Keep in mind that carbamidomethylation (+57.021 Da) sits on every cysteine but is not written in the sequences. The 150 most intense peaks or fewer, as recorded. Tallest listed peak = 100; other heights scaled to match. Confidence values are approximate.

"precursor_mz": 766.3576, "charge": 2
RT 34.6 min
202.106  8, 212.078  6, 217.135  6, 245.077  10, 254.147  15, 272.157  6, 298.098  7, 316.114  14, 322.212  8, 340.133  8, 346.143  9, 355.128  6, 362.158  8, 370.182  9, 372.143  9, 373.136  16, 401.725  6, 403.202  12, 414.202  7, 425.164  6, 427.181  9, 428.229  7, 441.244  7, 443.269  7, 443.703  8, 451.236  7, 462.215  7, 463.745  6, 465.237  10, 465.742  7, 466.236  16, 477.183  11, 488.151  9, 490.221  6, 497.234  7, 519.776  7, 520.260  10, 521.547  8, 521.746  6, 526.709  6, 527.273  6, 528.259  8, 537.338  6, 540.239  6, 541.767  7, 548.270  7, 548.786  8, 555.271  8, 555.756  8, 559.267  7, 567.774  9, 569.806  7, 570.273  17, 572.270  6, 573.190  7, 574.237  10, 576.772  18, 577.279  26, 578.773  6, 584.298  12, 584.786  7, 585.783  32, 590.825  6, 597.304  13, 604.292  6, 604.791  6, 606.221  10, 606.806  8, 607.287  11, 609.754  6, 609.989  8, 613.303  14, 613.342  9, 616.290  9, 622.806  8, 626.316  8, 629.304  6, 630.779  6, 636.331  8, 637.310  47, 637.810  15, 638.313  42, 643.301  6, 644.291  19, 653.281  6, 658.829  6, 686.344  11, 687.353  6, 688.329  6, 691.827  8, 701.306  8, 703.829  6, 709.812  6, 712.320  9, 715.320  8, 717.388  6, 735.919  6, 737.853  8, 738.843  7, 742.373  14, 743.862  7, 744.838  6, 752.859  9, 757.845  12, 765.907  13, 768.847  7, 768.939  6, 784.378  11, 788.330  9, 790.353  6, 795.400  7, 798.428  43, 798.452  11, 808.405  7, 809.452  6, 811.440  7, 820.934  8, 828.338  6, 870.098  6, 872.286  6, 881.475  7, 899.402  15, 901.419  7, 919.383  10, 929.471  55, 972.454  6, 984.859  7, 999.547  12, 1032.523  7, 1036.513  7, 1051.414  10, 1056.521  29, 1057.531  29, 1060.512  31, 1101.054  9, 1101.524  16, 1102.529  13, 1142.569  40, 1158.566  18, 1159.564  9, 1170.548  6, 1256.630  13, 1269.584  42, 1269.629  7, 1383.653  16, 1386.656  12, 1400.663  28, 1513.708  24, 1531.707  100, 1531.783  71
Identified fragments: nothing assigned
Leading candidate: none found

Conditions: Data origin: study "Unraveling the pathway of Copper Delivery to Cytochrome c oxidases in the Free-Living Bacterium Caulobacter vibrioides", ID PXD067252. The sample was taken from Caulobacter vibrioides NA1000. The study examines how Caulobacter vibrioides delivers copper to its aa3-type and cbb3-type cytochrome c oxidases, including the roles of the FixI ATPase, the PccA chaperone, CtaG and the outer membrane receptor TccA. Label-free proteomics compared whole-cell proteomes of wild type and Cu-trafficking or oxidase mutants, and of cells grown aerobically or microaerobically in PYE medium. Conditions of this sample: strain: NA1000; material: whole cells. Digestion of the proteins employed trypsin. Measured on timsTOF Pro.